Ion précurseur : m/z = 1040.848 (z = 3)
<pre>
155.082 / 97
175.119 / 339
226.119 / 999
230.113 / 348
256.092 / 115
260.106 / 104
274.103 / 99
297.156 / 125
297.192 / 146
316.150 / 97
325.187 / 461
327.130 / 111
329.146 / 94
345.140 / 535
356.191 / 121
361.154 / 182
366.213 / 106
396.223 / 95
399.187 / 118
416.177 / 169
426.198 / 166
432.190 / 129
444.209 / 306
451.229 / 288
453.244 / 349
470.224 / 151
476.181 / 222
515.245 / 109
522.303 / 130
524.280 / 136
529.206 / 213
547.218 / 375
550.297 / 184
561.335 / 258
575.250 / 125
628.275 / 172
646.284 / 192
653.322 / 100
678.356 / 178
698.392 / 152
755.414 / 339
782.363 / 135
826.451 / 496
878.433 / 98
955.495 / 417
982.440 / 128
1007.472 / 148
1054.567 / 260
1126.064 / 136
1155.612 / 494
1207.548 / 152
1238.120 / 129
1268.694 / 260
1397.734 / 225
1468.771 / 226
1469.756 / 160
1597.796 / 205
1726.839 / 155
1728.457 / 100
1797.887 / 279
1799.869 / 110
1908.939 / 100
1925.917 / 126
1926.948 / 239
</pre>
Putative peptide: VDTGAMAPGAPQVQAEEAELTVEAGHTATLR
Conf.: almost certain, 99%
PTMs: none | Elemental formula: C131H214N38O48S | Share of listed intensity explained: 73% | Backbone bonds with an ion: 18 of 30 | From protein: Basement membrane-specific heparan sulfate proteoglycan core protein (HSPG2, P98160) | Protein positions: 3202-3232 | Species: Homo sapiens | Neutral mass: 3119.522 Da | Order not fixed by the main ion series: V1-T3, G4-A5, P8-Q14, T27-L30
Matched peaks: 226.119 [internal PQ], 345.140 [internal DTGA], 826.451 [y_8], 1155.612 [y_11], 325.187 [internal PQV], 955.495 [y_9], 453.244 [internal PQVQ], 230.113 [internal TGA], 755.414 [y_7], 175.119 [y_1], 444.209 [b_5], 451.229 [internal PGAPQ], 1797.887 [y_17], 1054.567 [y_10], 1268.694 [y_12], 561.335 [y_5], 1468.771 [y_14], 1397.734 [y_13], 1597.796 [y_15], 646.284 [b_7], 550.297 [internal PGAPQV], 361.154 [internal TGAM], 628.275 [b_7-H2O], 426.198 [b_5-H2O], 1726.839 [y_16], 698.392 [y_6], 524.280 [internal PQVQA], 1238.120 [y_24^2], 575.250 [b_6], 297.156 [internal APQ], 356.191 [internal QVQ], 256.092 [internal DTG-H2O], 260.106 [internal GAM], 653.322 [internal PQVQAE], 1908.939 [y_18-NH3], 274.103 [internal DTG], 155.082 [internal PG], 316.150 [b_3], 396.223 [internal APQV], 329.146 [internal QAE]

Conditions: The sample was sourced from Homo sapiens. Recorded for this sample: clinical group: histologically normal; time: adult; material: rectum; extract: basic reversed-phase peptide fractionation; method: basic reversed-phase fractionation, LTQ Orbitrap Elite; fraction: 02. Fragment ions were generated by HCD.